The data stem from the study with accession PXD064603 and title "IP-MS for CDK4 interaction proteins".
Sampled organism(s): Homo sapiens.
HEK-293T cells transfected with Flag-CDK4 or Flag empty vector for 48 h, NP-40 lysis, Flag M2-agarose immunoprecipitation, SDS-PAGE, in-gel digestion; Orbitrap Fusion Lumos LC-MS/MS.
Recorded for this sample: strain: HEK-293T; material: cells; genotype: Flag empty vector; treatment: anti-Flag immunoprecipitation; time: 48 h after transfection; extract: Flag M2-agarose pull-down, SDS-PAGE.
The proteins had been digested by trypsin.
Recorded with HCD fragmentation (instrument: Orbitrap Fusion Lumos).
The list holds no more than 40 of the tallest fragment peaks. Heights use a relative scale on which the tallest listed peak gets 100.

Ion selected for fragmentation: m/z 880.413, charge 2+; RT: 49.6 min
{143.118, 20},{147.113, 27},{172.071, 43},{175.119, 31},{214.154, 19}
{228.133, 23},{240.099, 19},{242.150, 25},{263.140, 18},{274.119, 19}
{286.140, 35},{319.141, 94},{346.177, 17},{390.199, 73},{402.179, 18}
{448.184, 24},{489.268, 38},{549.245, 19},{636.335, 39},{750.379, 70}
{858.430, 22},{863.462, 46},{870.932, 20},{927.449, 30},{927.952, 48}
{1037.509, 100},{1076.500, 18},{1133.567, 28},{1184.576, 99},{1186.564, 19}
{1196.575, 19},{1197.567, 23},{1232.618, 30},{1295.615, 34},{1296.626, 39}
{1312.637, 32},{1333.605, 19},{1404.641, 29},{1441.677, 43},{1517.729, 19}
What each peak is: 147.113 -> y1 +K, 390.199 -> y3 +NE, 489.268 -> y4 +V, 636.335 -> y5 +F, 750.379 -> y6 +N, 863.462 -> y7 +I, 1037.509 -> y8 +C[+71.0371], 1184.576 -> y9 +F, 1312.637 -> y10 +Q, 1441.677 -> y11 +E, 172.071 -> b2 +NG, 319.141 -> b3 +F, 448.184 -> b4 +E, 1295.615 -> y10-NH3, 228.133 -> internal IN, 402.179 -> internal C[+71.0371]IN, 1296.626 -> y10-NH3 M+1
Putative IDs:
#1 NGFEQFC[+71.0371]INFVNEK | 90%
Mods: propionamide on C7 | Molecular formula: C79H114N20O24S | Intensity explained: 61% | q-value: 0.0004 | Observed mass: 1758.811 Da | Order not fixed by the main ion series: N1-G2, N12-E13